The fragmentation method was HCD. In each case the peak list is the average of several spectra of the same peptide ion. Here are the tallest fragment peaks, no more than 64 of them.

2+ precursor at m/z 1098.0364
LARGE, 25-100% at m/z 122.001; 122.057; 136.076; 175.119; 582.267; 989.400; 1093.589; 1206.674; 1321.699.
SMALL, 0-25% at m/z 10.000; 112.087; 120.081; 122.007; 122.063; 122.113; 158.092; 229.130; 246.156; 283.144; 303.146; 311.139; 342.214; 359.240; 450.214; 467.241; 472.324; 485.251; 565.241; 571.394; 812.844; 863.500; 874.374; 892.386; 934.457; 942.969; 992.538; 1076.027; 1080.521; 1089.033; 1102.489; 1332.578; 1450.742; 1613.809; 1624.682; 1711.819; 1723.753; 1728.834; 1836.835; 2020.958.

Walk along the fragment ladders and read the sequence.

With a charge of 2+, the precursor at m/z 1098.0364 amounts to 2194.058 Da as a neutral molecule.

The y ladder begins at 19.018 (water plus a proton) and is read from the C-terminus:
y1 175.119: +156.101 = R
y2 246.156: +71.037 = A
y3 359.240: +113.084 = L/I
y4 472.324: +113.084 = L/I
y5 571.394: +99.070 = V
y7 863.500: +292.106 = a gap that fits E + Y (order open)
y8 992.538: +129.038 = E
y9 1093.589: +101.051 = T
y10 1206.674: +113.085 = L/I
y11 1321.699: +115.025 = D
y12 1450.742: +129.043 = E
y13 1613.809: +163.067 = Y
y14 1728.834: +115.025 = D
The gap from the last y ion to the whole peptide (MH+) is 466.23, which corresponds to residues not identified by this step

Starting from a proton (1.007), the b series reads from the N-terminus:
b2 311.139: +310.132 = a gap that fits F + Y (order open)
b3 467.241: +156.102 = R
b4 582.267: +115.026 = D
b6 874.374: +292.107 = a gap that fits E + Y (order open)
b7 989.400: +115.026 = D
b8 1102.489: +113.089 = L/I
b10 1332.578: +230.089 = a gap that fits E + T, or M + V (order open)
b12 1624.682: +292.104 = a gap that fits E + Y (order open)
b13 1723.753: +99.071 = V
b14 1836.835: +113.082 = L/I
b16 2020.958: +184.123 = a gap that fits A + L/I (order open)
From the final b ion to the full peptide (MH+, water subtracted): 156.10 = R

Result: [310.132]RDYEDLTE[292.104]VLLAR, incomplete where a mass is shown. L stands for leucine or isoleucine, which have the same mass.

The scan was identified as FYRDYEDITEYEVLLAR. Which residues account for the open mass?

- FY: calculated 310.132, observed 310.132
- YE: calculated 292.106, observed 292.104
The whole peptide comes to 2194.058 Da, against 2194.058 measured.

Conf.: very high, 99%
Peaks accounted for: y1 = 175.119, y2 = 246.156, y3 = 359.240, y4 = 472.324, y5 = 571.394, y7 = 863.500, y8 = 992.538, y9 = 1093.589, y10 = 1206.674, y11 = 1321.699, y12 = 1450.742, y13 = 1613.809, y14 = 1728.834, y15^2 = 942.969, b2 = 311.139, b3 = 467.241, b4 = 582.267, b6 = 874.374, b7 = 989.400, b8 = 1102.489, b10 = 1332.578, b12 = 1624.682, b12^2 = 812.844, b13 = 1723.753, b14 = 1836.835, b16 = 2020.958, y1-NH3 = 158.092, y2-NH3 = 229.130, y3-NH3 = 342.214, y14-NH3 = 1711.819, y15-NH3^2 = 934.457, b3-NH3 = 450.214, b4-NH3 = 565.241, a2 = 283.144, parent-H2O^2 = 1089.033, immonium R-NH3 = 112.087, immonium F = 120.081, immonium Y = 136.076